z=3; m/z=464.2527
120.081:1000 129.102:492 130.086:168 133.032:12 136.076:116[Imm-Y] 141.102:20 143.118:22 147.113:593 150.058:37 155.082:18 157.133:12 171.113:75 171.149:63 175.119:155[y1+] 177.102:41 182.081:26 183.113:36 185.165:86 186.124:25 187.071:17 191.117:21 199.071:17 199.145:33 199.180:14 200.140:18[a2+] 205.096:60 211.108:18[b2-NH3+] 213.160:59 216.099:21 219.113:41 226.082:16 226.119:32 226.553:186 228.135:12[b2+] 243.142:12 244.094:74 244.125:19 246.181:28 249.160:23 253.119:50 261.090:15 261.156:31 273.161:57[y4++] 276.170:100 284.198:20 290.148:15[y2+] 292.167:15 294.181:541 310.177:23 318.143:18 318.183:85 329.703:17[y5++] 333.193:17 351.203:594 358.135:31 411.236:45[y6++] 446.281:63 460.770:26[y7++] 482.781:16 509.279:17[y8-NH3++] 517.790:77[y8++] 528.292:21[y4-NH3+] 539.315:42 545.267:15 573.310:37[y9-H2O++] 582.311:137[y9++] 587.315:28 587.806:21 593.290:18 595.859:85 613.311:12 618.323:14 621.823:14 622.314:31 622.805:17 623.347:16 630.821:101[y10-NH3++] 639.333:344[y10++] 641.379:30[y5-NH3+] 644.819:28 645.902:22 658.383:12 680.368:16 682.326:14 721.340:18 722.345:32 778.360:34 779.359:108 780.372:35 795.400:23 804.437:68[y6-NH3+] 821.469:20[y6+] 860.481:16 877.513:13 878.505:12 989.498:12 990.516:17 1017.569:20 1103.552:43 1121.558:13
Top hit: INENVYIVRDR - almost certain
Modifications: none
Formula: C60H99N19O19
Monoisotopic mass: 1389.7365 Da
Matched intensity: 19%
Cleavages seen: 9 of 10
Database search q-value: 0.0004
Source protein: DUF370 domain-containing protein (Ferpe_1262, H9UCU9)
Protein's organism: Fervidobacterium pennivorans
Precursor neutral mass: 1389.736 Da
Residues whose order the peaks leave open: V8-R9

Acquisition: Species of origin: Fervidobacterium pennivorans DSM 9078. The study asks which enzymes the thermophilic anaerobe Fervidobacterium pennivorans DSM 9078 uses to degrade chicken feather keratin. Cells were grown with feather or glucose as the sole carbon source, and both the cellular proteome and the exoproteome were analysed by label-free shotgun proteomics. Conditions of this sample: strain: DSM 9078; genome: CP003260. The digesting enzyme was trypsin. Spectrometer: Orbitrap Exploris 480.